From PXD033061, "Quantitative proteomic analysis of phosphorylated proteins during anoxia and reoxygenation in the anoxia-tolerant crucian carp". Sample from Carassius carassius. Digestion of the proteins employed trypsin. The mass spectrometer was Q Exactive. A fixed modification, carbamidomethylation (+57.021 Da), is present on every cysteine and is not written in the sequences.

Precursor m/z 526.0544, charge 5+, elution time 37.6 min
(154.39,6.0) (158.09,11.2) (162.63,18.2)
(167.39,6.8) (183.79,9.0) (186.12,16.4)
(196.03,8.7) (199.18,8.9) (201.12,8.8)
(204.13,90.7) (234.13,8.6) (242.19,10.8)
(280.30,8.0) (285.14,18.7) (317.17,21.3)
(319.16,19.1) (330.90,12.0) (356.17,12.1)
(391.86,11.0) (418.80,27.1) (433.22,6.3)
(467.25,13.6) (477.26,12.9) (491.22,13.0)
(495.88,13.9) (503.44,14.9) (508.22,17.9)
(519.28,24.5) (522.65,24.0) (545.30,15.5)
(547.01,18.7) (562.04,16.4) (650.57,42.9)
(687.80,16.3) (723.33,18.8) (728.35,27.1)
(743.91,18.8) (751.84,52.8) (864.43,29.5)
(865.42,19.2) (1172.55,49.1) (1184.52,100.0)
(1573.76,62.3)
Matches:
1. LKQFHFHWGASDDKGSEHTVDGK (very likely, 90%)
Mods: none
Formula: C117H168N34O36
Calculated monoisotopic mass: 2625.2360 Da
Precursor error: -0.2 ppm
Backbone bonds with an ion: 8 of 22
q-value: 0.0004
Precursor neutral mass: 2625.236 Da
What each peak is:
- 204.13: y2+
- 319.16: y3+
- 519.28: y5+
- 1172.55: y11+
- 723.33: y14++
- 751.84: y15++
- 503.44: y22^5
- 242.19: b2+
- 186.12: y2-H2O+
- 1184.52: y21-NH3++
- 522.65: precursor-NH3^5
- 201.12: int TV
- 285.14: int FH